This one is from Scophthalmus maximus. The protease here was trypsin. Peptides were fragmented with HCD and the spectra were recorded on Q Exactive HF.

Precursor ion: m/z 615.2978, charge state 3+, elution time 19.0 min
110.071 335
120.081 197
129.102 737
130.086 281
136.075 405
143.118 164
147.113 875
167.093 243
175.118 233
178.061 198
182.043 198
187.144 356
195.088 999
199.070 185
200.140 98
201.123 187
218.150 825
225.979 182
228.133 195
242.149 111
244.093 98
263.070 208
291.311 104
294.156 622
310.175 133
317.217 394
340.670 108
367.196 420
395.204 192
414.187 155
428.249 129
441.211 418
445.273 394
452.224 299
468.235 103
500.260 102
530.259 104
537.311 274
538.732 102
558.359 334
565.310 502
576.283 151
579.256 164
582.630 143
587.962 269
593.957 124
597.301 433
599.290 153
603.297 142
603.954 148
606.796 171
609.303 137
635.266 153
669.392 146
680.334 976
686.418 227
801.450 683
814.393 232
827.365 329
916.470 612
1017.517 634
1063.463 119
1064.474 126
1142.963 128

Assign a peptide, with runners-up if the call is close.
GHVTGIDM(ox)TDDQLQVAK
Estimated confidence: 99%
Could also be: none close

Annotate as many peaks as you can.
110.071 immonium H
129.102 y(1)-H2O
130.086 y(1)-NH3
147.113 y(1)
167.093 a(2)
195.088 b(2)
200.140 y(2)-H2O
201.123 y(2)-NH3
218.150 y(2)
228.133 internal QV
242.149 internal QL
244.093 internal DQ
263.070 internal DM(ox)
294.156 b(3)
317.217 y(3)
340.670 b(7)^2
395.204 b(4)
414.187 b(8)^2
428.249 y(4)-NH3
445.273 y(4)
452.224 b(5)
500.260 y(9)-H2O^2
537.311 a(6)
558.359 y(5)
565.310 b(6)
609.303 parent-H2O^3
635.266 b(12)-NH3^2
669.392 y(6)-NH3
680.334 b(7)
686.418 y(6)
801.450 y(7)
827.365 b(8)
916.470 y(8)
1017.517 y(9)